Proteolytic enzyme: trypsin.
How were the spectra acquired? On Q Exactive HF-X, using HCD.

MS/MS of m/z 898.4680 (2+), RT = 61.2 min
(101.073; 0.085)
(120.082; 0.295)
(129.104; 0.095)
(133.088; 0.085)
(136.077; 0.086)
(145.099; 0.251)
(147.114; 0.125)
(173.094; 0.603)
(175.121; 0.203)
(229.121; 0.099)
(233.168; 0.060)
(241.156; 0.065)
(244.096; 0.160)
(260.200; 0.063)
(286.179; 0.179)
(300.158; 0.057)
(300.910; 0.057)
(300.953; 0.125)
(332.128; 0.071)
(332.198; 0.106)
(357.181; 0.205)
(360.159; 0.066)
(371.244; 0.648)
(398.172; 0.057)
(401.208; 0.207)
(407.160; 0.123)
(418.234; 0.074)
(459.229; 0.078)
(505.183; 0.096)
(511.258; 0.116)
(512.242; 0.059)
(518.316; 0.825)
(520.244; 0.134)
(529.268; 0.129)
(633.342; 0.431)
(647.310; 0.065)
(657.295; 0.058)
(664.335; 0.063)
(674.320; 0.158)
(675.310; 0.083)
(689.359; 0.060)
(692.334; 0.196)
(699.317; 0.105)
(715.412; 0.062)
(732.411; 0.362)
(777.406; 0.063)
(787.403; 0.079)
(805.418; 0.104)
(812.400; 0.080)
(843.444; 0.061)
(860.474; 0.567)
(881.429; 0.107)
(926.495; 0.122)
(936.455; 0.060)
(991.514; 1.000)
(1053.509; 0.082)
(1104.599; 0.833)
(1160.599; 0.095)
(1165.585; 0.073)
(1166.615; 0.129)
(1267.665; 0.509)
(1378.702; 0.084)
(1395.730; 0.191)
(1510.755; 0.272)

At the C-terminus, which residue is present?
Arginine (R)

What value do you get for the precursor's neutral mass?
First m/z − 1.00728, then × 2: 1794.921 Da.

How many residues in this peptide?
The peptide has 15 residues.

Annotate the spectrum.
175.121: y1 +R | 371.244: y3 +PV | 518.316: y4 +F | 633.342: y5 +D | 732.411: y6 +V | 860.474: y7 +Q | 991.514: y8 +M | 1104.599: y9 +L | 1267.665: y10 +Y | 1395.730: y11 +Q | 1510.755: y12 +D | 173.094: b2 +TA | 286.179: b3 +L | 401.208: b4 +D | 529.268: b5 +Q | 692.334: b6 +Y | 805.418: b7 +L | 936.455: b8 +M | 843.444: y7-NH3 | 1378.702: y11-NH3 | 689.359: y11-H2O(2+) | 511.258: b5-H2O | 512.242: b5-NH3 | 674.320: b6-H2O | 675.310: b6-NH3 | 787.403: b7-H2O | 145.099: a2 | 664.335: a6 | 229.121: LD internal | 244.096: DQ internal | 300.158: ALD internal | 357.181: LDQ internal | 360.159: DFP internal | 407.160: DQY internal | 459.229: VDFP internal | 520.244: LDQY internal | 101.073: imm(Q) | 120.082: imm(F) | 136.077: imm(Y)

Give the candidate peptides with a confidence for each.
TALDQYLMQVDFPVR
Probability correct: 99%
Other contenders: n/a

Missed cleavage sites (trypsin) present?
The peptide contains none.

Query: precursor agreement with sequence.
Error +13.4 ppm vs. calculated m/z 898.4560.